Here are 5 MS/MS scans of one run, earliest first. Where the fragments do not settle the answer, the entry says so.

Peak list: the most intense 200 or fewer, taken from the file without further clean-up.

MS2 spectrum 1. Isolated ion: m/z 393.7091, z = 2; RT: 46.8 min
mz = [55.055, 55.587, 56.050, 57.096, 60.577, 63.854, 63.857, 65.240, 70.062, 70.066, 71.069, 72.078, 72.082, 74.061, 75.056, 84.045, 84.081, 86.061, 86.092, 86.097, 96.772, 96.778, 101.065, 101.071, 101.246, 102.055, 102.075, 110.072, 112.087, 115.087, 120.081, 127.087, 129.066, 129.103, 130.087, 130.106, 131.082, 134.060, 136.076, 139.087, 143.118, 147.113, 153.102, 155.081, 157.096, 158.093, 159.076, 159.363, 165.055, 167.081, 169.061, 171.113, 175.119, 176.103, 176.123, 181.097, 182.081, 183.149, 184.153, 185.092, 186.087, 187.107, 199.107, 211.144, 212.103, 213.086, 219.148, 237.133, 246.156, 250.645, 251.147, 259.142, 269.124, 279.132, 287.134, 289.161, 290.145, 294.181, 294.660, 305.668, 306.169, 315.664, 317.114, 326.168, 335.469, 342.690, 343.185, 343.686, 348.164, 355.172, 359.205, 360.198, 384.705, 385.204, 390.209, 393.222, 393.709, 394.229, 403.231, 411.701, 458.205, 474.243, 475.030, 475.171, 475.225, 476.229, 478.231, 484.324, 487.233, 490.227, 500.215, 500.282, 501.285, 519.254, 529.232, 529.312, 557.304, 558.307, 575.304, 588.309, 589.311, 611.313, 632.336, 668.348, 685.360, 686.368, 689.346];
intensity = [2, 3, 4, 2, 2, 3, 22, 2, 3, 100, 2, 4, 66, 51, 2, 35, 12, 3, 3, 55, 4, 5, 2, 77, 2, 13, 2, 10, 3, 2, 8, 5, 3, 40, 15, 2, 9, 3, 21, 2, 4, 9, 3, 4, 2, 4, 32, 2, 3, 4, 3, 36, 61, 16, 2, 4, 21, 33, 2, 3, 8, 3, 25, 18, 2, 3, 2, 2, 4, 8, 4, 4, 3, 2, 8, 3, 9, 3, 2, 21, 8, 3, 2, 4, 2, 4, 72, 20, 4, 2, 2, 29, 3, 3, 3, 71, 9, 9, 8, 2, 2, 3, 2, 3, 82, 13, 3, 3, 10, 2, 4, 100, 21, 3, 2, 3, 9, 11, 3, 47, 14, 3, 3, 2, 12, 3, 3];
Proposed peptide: TPLN[Deamidated]NAR, 0.95
PTMs: deamidation on N4
Calculated monoisotopic mass: 785.4032 Da
Precursor error: +0.6 ppm
Marked peaks: 70.066 Imm-P, 71.069 Imm-P+i, 74.061 a1, 86.097 Imm-L/I, 112.087 Imm-R-NH3, 158.093 y1-NH3, 171.113 a2, 175.119 y1, 176.123 y1+i, 181.097 b2-H2O, 183.149 int. PL-CO, 184.153 int. PL-CO+i, 186.087 int. NA, 199.107 b2, 211.144 int. PL, 246.156 y2, 294.181 b3-H2O, 294.660 y5(2+), 326.168 int. PLN[Deamidated], 343.185 y6(2+), 343.686 y6(2+)+i, 360.198 y3, 384.705 precursor-H2O(2+), 385.204 precursor-H2O(2+)+i, 393.709 precursor(2+), 475.225 y4, 476.229 y4+i, 588.309 y5, 589.311 y5+i, 685.360 y6, 686.368 y6+i

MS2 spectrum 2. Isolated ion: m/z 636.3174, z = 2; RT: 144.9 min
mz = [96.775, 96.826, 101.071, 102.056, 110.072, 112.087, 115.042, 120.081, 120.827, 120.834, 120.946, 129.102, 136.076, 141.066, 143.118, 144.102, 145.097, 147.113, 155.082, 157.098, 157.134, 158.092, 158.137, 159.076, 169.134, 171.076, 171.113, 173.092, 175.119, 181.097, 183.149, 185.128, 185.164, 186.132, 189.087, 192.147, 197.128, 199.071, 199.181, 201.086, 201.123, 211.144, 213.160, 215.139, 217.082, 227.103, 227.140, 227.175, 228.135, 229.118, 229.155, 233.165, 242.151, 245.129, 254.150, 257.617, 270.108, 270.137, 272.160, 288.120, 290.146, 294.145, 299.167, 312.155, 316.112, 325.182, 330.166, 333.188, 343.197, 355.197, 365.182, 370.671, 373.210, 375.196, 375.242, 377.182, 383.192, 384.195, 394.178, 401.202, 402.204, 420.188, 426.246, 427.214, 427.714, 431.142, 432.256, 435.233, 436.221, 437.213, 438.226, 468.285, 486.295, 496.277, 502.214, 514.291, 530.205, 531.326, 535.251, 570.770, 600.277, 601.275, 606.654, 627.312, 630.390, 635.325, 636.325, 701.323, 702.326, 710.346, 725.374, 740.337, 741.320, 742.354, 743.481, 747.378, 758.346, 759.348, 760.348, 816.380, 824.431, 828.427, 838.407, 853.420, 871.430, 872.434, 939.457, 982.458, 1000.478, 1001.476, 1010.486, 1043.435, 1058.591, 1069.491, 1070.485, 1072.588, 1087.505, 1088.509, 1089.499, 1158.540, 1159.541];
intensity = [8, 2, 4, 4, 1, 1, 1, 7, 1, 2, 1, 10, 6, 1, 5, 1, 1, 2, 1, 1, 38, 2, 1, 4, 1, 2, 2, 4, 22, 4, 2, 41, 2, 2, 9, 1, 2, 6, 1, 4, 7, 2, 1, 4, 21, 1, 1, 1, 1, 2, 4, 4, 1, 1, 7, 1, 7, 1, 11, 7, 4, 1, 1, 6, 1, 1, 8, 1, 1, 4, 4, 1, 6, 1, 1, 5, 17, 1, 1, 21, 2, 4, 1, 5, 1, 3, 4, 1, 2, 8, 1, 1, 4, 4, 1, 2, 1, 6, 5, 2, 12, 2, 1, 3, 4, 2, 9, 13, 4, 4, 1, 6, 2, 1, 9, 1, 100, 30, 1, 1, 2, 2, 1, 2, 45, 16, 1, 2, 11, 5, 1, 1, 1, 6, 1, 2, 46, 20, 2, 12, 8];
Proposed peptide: LASEIGTYFDR, 0.99
PTMs: none
Calculated monoisotopic mass: 1270.6194 Da
Precursor error: +0.7 ppm
Marked peaks: 102.056 Imm-E, 112.087 Imm-R-NH3, 120.081 Imm-F, 136.076 Imm-Y, 141.066 int. AS-H2O, 143.118 int. IG-CO, 157.134 a2, 158.092 y1-NH3, 158.137 a2+i, 159.076 int. AS, 171.113 int. IG, 175.119 y1, 185.128 b2, 186.132 b2+i, 189.087 int. SE-CO, 199.071 int. SE-H2O, 217.082 int. SE, 254.150 b3-H2O, 270.108 int. ASE-H2O, 272.160 b3, 288.120 int. ASE, 290.146 y2, 312.155 int. SEI-H2O, 330.166 int. SEI, 370.671 y6-H2O(2+), 373.210 a4, 383.192 b4-H2O, 384.195 b4-H2O+i, 401.202 b4, 402.204 b4+i, 420.188 y3-NH3, 427.214 y7-H2O(2+), 427.714 y7-H2O(2+)+i, 436.221 y7(2+), 437.213 y3, 486.295 a5, 496.277 b5-H2O, 514.291 b5, 535.251 y9-H2O(2+), 570.770 y10-H2O(2+), 600.277 y4, 627.312 precursor-H2O(2+), 701.323 y5, 702.326 y5+i, 740.337 y6-H2O, 741.320 y6-NH3, 758.346 y6, 759.348 y6+i, 760.348 y6+2i, 853.420 y7-H2O, 871.430 y7, 872.434 y7+i, 982.458 y8-H2O, 1000.478 y8, 1001.476 y8+i, 1069.491 y9-H2O, 1070.485 y9-H2O+i, 1087.505 y9, 1088.509 y9+i, 1158.540 y10, 1159.541 y10+i

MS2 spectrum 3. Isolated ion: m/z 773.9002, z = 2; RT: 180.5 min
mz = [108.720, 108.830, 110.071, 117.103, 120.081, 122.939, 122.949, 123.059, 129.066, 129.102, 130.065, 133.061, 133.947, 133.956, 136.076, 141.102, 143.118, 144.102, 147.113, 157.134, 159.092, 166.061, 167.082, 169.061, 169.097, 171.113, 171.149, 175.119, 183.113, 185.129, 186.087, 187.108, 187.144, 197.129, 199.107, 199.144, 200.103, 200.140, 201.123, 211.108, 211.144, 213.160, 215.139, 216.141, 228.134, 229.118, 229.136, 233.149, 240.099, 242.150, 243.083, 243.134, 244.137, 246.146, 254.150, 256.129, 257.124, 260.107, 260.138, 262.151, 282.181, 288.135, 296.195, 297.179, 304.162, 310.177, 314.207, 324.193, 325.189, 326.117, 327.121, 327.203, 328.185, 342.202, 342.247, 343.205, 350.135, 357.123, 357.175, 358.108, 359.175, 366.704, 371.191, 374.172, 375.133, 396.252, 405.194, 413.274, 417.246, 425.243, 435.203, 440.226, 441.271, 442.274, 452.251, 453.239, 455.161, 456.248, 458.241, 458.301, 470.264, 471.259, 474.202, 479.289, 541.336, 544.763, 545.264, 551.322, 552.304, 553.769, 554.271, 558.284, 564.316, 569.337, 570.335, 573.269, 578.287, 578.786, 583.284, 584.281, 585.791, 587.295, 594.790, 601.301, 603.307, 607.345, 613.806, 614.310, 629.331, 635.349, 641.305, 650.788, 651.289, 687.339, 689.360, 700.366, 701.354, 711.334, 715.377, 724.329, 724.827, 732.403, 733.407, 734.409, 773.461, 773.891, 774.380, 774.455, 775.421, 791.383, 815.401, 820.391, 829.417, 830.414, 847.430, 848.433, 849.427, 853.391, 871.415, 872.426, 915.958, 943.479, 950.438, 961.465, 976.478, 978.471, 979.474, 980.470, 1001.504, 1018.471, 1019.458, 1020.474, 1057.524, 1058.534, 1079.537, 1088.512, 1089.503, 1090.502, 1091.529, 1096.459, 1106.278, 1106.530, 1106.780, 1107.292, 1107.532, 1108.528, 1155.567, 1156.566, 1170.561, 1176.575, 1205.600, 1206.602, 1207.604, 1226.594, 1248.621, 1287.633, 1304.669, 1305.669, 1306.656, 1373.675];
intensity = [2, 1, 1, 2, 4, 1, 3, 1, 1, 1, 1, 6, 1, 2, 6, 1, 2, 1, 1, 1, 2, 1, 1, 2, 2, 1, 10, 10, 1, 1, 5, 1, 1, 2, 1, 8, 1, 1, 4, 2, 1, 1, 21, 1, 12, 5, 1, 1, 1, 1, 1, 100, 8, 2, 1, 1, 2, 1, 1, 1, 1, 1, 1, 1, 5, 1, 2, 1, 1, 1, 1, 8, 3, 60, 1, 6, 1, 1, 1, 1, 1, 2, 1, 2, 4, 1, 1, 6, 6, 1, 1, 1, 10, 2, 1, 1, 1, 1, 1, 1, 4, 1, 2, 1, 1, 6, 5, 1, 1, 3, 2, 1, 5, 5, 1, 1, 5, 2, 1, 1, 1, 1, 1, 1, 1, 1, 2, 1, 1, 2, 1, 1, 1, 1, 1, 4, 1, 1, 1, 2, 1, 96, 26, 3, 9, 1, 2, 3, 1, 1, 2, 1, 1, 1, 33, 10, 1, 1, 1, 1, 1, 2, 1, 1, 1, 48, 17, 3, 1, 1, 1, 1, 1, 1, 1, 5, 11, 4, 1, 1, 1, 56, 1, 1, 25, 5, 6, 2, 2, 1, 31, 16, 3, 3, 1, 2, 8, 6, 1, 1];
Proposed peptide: LQ[Deamidated]VVQMDPAFLER, 0.98
PTMs: deamidation on Q2
Calculated monoisotopic mass: 1545.7861 Da
Precursor error: -0.2 ppm
Marked peaks: 120.081 Imm-F, 141.102 int. PA-CO, 169.097 int. PA, 171.149 int. VV-CO, 175.119 y1, 199.144 int. VV, 200.140 int. VQ-CO, 201.123 int. Q[Deamidated]V-CO, 215.139 a2, 216.141 a2+i, 228.134 int. VQ, 229.118 int. Q[Deamidated]V, 229.136 int. VQ+i, 243.134 b2, 244.137 b2+i, 260.107 int. QM, 304.162 y2, 314.207 a3, 324.193 b3-H2O, 327.203 int. VVQ, 328.185 int. Q[Deamidated]VV, 342.202 b3, 343.205 b3+i, 359.175 int. VQM, 366.704 y6(2+), 375.133 int. QMD, 413.274 a4, 417.246 y3, 441.271 b4, 442.274 b4+i, 456.248 int. Q[Deamidated]VVQ, 458.241 int. VVQM, 474.202 int. VQMD, 544.763 y9-H2O(2+), 545.264 y9-H2O(2+)+i, 551.322 b5-H2O, 552.304 b5-NH3, 553.769 y9(2+), 554.271 y9(2+)+i, 564.316 y4, 594.790 y10-NH3(2+), 603.307 y10(2+), 635.349 y5, 700.366 b6, 715.377 y6-NH3, 732.403 y6, 733.407 y6+i, 734.409 y6+2i, 815.401 b7, 829.417 y7-H2O, 830.414 y7-H2O+i, 847.430 y7, 848.433 y7+i, 978.471 y8, 979.474 y8+i, 980.470 y8+2i, 1088.512 y9-H2O, 1089.503 y9-NH3, 1090.502 y9-NH3+i, 1106.530 y9, 1107.532 y9+i, 1108.528 y9+2i, 1205.600 y10, 1206.602 y10+i, 1207.604 y10+2i, 1287.633 y11-NH3, 1304.669 y11, 1305.669 y11+i

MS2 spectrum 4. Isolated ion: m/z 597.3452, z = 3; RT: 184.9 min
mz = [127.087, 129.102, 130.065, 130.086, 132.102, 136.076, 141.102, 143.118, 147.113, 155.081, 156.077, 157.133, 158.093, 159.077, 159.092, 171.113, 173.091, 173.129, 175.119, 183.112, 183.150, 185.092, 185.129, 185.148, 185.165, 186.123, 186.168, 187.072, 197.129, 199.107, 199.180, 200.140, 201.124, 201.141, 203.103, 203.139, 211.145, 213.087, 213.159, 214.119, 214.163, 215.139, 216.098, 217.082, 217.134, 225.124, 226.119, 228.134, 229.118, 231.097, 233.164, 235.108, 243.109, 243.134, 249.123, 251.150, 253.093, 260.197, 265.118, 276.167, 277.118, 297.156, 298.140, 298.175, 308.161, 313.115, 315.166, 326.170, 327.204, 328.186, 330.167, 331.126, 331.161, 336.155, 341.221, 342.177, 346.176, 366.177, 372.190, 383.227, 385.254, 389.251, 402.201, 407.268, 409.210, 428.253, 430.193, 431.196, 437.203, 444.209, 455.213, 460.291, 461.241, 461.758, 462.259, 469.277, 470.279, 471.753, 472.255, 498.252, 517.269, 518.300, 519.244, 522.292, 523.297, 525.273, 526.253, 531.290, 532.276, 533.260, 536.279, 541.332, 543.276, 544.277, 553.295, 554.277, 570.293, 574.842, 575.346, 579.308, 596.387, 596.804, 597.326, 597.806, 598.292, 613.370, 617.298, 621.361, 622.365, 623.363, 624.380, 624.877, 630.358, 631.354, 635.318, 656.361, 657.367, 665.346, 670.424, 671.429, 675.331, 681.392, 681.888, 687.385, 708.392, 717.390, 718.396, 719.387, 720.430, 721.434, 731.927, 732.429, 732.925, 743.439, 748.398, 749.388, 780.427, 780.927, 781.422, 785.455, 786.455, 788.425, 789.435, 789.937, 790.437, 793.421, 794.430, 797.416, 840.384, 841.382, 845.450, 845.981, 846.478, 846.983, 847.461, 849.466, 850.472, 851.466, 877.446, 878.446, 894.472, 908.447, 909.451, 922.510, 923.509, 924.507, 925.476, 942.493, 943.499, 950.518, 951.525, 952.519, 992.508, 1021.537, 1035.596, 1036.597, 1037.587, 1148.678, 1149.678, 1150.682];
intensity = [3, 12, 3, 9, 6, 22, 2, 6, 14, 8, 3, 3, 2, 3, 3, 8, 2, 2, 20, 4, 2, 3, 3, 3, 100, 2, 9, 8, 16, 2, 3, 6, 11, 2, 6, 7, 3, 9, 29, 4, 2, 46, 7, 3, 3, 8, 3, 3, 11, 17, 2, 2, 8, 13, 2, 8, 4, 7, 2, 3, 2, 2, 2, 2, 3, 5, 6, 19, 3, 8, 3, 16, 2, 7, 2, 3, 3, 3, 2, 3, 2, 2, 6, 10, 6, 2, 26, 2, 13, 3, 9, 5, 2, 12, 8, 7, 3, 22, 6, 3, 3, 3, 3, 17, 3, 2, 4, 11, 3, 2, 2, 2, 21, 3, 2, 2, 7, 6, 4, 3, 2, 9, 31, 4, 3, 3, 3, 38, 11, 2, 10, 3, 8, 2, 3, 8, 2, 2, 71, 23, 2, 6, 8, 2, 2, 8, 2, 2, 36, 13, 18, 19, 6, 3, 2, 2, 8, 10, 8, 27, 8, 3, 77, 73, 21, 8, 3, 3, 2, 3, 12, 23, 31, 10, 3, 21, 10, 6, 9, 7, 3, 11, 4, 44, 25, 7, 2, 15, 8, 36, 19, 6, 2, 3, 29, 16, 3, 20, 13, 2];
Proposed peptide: no reliable match

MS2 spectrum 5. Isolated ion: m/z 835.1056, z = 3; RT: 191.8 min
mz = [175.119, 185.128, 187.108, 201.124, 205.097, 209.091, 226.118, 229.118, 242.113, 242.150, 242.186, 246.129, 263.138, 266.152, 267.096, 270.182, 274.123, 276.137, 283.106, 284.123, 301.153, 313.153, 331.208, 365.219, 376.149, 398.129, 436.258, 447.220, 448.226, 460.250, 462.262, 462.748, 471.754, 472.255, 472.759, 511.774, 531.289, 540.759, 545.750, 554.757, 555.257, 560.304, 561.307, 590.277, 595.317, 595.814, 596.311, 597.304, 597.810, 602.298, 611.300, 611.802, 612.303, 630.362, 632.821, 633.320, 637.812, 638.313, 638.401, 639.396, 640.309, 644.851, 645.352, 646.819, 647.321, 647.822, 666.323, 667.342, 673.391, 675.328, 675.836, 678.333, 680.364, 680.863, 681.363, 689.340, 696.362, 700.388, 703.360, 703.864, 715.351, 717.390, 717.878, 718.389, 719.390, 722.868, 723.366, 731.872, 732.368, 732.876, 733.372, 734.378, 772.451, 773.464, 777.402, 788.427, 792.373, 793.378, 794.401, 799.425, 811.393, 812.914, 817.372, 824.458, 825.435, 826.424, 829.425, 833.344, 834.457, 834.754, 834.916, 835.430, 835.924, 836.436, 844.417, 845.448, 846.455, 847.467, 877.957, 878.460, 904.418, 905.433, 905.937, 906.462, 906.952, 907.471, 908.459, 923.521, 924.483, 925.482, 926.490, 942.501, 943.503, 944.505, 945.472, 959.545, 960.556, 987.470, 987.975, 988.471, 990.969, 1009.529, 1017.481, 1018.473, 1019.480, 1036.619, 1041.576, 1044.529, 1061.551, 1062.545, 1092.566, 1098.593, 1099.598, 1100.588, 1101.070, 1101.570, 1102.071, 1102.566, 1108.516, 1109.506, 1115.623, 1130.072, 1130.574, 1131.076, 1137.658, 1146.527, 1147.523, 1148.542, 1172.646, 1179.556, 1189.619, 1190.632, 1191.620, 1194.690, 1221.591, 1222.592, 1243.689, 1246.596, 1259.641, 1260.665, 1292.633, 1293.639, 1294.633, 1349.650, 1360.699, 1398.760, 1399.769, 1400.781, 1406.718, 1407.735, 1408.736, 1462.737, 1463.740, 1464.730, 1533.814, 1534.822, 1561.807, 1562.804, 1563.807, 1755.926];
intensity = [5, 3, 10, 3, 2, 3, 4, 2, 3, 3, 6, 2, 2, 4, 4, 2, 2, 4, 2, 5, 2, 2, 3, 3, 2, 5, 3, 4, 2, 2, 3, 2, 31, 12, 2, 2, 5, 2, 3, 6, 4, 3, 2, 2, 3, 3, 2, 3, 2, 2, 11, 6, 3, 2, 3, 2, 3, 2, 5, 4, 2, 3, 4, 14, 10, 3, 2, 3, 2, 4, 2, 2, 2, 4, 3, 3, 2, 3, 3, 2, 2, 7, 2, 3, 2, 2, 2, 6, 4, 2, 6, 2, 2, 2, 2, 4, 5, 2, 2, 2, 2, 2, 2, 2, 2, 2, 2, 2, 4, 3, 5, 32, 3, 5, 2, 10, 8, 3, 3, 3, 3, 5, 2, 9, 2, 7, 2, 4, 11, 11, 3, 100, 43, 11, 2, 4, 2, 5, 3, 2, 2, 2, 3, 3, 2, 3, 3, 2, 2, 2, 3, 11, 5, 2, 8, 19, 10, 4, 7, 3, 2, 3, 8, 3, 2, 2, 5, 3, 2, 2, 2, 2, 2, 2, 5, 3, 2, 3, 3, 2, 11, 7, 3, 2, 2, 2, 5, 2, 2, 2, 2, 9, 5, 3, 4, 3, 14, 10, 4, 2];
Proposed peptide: C[Carbamidomethyl]LN[Deamidated]GLRETYLALGVPGASVAEGVR, 0.85
PTMs: carbamidomethylation on C1 and deamidation on N3
Calculated monoisotopic mass: 2502.2901 Da
Precursor error: +2.0 ppm
Marked peaks: 175.119 y1, 185.128 int. LA, 187.108 int. SV, 201.124 int. LN[Deamidated]-CO, 226.118 int. PGA, 229.118 int. LN[Deamidated], 242.150 int. ALG, 246.129 a2, 270.182 int. LGV, 274.123 b2, 313.153 int. PGAS, 331.208 y3, 460.250 y4, 462.748 y10-H2O(2+), 471.754 y10(2+), 472.255 y10(2+)+i, 472.759 y10(2+)+2i, 531.289 y5, 545.750 b9-H2O(2+), 554.757 b9(2+), 555.257 b9(2+)+i, 602.298 b10-H2O(2+), 611.300 b10(2+), 611.802 b10(2+)+i, 612.303 b10(2+)+2i, 630.362 y6, 637.812 b11-H2O(2+), 638.313 b11-H2O(2+)+i, 646.819 b11(2+), 647.321 b11(2+)+i, 647.822 b11(2+)+2i, 703.360 b12(2+), 703.864 b12(2+)+i, 715.351 b6, 717.390 y7, 718.389 y7+i, 719.390 y7+2i, 722.868 b13-H2O(2+), 723.366 b13-H2O(2+)+i, 731.872 b13(2+), 732.368 b13(2+)+i, 732.876 b13(2+)+2i, 788.427 y8, 829.425 precursor-NH3(3+), 845.448 y9, 846.455 y9+i, 924.483 y10-H2O, 925.482 y10-H2O+i, 926.490 y10-H2O+2i, 942.501 y10, 943.503 y10+i, 944.505 y10+2i, 1041.576 y11, 1098.593 y12, 1099.598 y12+i, 1108.516 b9, 1221.591 b10, 1222.592 b10+i, 1292.633 b11, 1293.639 b11+i, 1294.633 b11+2i, 1462.737 b13, 1463.740 b13+i, 1533.814 a14, 1534.822 a14+i, 1561.807 b14, 1562.804 b14+i, 1563.807 b14+2i

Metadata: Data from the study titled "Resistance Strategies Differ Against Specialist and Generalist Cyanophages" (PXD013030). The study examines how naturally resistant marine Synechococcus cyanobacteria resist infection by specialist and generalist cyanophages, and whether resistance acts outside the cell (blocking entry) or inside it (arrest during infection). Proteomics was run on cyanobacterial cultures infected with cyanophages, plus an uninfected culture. Sample details: organism: Synechococcus; treatment: cyanophage infection. Enzyme: trypsin. Precursors were fragmented using HCD; instrument: Q Exactive.